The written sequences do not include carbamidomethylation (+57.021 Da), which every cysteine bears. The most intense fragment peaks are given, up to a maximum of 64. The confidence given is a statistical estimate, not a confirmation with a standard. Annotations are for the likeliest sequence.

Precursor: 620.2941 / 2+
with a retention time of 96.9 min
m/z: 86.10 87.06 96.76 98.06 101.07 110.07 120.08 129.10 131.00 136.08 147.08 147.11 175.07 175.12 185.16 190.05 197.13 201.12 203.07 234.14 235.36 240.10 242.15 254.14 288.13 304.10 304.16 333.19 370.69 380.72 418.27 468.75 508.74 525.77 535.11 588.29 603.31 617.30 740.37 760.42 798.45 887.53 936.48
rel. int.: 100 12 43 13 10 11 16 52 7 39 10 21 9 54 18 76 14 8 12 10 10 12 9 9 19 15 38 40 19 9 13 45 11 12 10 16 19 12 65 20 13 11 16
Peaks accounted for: 175.12 is y1, 304.16 is y2, 603.31 is y5, 740.37 is y6, 370.69 is y6++, 936.48 is y8, 468.75 is y8++, 525.77 is y9++, 190.05 is b1, 304.10 is b2, 240.10 is b2-CH4SO, 588.29 is precursor-CH4SO++, 197.13 is int(PV), 86.10 is imm. L/I, 87.06 is imm. N, 110.07 is imm. H
Candidate: [Acetyl]-M[Oxidation]NPVHGIEER [0.99]
PTMs: acetylation on the N-terminus and oxidation on M1 | Elemental formula: C51H82N16O18S | Calculated monoisotopic mass: 1238.5714 Da | Precursor error: +1.8 ppm | Backbone bonds with an ion: 6 of 9 | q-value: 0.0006 | Source protein: Uncharacterized protein (TRIADDRAFT_53777, B3RQ50) | Protein positions: 1-10 | Residues the ladder does not order: P3-V4, G6-E8

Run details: Sample: Trichoplax sp. H2. Protease for the digest: trypsin. Fragmentation was carried out by HCD, with Q Exactive as the instrument.